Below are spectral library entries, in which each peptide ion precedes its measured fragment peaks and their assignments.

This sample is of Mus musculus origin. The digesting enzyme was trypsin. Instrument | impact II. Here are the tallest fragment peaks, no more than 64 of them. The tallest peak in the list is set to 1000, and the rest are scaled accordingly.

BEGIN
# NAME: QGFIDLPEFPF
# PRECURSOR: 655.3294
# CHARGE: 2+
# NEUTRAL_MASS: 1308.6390
#mass	rel. int.	ion
201.124	55
205.095	22
211.106	46
217.131	25
227.106	110	internal PE
245.128	31	y2-H2O
254.153	21
263.140	1000	y2
264.987	27
286.109	21
309.145	25
315.150	28	b3-H2O
316.125	111	b3-NH3
333.163	157	b3
335.156	36
355.162	24
357.176	49
374.178	49
376.191	29	internal FID
381.217	35
392.202	50	y3-H2O
401.218	117
410.211	136	y3
430.205	24
433.235	28
446.238	58	b4
447.256	31
451.346	37
455.751	23
468.354	59
487.370	51
489.135	41
499.234	29
515.263	91
533.269	72
543.257	70	b5-H2O
544.238	108	b5-NH3
547.297	35
561.271	209	b5
561.374	22
563.320	27
576.578	22
588.320	35
599.378	46
618.411	26
618.880	23
636.312	41	y5
636.399	54
636.426	44
645.319	28
653.420	127
674.360	187	b6
675.781	23
680.339	22
787.414	23
801.388	39
856.426	94
882.444	30	b8-H2O
883.441	51	b8-NH3
900.438	42	b8
900.468	46
914.521	22
940.408	22
1047.521	43	b9
END
Conf.: near certain